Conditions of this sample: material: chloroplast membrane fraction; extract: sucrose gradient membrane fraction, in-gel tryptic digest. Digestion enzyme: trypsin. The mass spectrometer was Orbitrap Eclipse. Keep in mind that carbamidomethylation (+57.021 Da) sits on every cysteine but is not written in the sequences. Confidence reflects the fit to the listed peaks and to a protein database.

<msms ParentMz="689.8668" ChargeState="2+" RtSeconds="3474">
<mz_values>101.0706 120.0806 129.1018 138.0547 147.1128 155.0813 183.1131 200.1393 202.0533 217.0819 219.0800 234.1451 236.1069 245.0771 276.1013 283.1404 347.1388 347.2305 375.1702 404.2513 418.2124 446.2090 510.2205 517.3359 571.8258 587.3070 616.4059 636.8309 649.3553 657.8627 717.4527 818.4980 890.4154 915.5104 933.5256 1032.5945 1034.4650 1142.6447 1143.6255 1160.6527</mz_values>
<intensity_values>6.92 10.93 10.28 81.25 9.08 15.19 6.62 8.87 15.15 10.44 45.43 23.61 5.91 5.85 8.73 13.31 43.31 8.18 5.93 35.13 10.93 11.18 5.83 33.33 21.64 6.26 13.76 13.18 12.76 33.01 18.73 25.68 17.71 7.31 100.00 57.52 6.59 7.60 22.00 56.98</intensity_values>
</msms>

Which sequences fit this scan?
1. AM[Oxidation]QVDTTVLGLSK, probability 99%

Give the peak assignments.
101.0706: immonium Q; 129.1018: y1-H2O+; 147.1128: y1+; 155.0813: b2-CH4SO+; 217.0819: internal DT; 219.0800: b2+; 234.1451: y2+; 276.1013: internal M[Oxidation]Q; 283.1404: b3-CH4SO+; 347.1388: b3+; 347.2305: y3+; 375.1702: internal M[Oxidation]QV; 404.2513: y4+; 418.2124: a4+; 446.2090: b4+; 517.3359: y5+; 571.8258: y11-H2O++; 616.4059: y6+; 657.8627: parent-CH4SO++; 717.4527: y7+; 818.4980: y8+; 915.5104: y9-H2O+; 933.5256: y9+; 1032.5945: y10+; 1142.6447: y11-H2O+; 1143.6255: y11-NH3+; 1160.6527: y11+